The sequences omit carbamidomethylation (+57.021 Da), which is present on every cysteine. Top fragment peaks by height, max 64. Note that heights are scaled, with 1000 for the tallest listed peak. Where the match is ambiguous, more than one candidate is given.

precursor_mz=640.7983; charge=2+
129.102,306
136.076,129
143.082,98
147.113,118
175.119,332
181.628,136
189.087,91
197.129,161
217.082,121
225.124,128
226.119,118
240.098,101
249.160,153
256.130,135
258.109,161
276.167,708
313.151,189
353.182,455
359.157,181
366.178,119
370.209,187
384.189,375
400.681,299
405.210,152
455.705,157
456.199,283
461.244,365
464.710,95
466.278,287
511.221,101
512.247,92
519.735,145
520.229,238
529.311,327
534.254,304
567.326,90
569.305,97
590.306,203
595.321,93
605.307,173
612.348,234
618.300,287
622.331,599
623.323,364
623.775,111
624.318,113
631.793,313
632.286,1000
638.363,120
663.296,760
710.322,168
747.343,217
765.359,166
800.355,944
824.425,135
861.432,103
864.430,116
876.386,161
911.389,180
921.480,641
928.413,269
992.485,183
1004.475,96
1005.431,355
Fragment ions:
y1 175.12
y2 276.17
y3 405.21
y4 534.25
y5 663.30
y6 800.36
y6++ 400.68
y7 928.41
y7++ 464.71
b2 225.12
b3 353.18
b5 618.30
b6 747.34
b7 876.39
b8 1005.43
y7-NH3 911.39
y7-H2O++ 455.71
y7-NH3++ 456.20
y8-H2O++ 519.74
y8-NH3++ 520.23
a2 197.13
a5 590.31
precursor-H2O++ 631.79
precursor-NH3++ 632.29
internal-LQQ 370.21
Peptide matches:
1. (pyro)-QLQQHEEETR, high
Precursor mass error: +2.1 ppm; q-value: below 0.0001; Neutral mass: 1279.582 Da; Order taken from the database: Q1-L2

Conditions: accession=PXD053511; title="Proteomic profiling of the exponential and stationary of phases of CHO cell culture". The analysed material came from Cricetulus griseus. Conditions of this sample: strain: CHO-K1GS (non-antibody producing); material: cell pellet; medium: CD FortiCHO with 4 mM L-glutamine; treatment: cycloheximide before harvest; dose: 100 µg/ml for 5 min; time: 96 h (exponential phase). The digest was prepared with trypsin. Mass spectrometer Orbitrap Eclipse, fragmentation HCD.